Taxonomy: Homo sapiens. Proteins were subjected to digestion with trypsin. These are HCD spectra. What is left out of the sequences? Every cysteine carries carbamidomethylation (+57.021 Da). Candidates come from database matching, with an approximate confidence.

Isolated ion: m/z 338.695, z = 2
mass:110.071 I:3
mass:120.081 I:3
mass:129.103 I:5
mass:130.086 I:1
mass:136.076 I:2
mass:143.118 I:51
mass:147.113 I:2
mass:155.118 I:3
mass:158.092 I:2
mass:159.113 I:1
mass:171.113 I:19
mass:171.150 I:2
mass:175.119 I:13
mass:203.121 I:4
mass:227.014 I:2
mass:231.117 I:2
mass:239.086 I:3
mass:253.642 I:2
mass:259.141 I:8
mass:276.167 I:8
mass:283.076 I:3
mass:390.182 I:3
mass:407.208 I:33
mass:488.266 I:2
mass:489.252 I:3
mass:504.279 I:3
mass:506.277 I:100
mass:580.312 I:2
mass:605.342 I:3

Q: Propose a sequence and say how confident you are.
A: AVVMTR
Match confidence: 0.99
Also possible: none in contention

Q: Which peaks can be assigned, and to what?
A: 506.277: y4, 143.118: a2, 407.208: y3, 171.113: b2, 175.119: y1, 276.167: y2, 259.141: y2-NH3, 203.121: int VM-CO, 605.342: y5, 390.182: y3-NH3, 489.252: y4-NH3, 253.642: y4++, 158.092: y1-NH3, 488.266: y4-H2O, 231.117: int VM

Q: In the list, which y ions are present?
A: y1, y2, y3, y4 and y5.

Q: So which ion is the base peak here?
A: The identity of the m/z 506.277 peak is y4: the last 4 residues (VMTR), charge 1+.

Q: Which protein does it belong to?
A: Sprouty-related, EVH1 domain-containing protein 1 (SPRED1, Q7Z699), residues 19 to 24; it is shared, with other genes numbering 1.

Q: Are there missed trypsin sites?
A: None.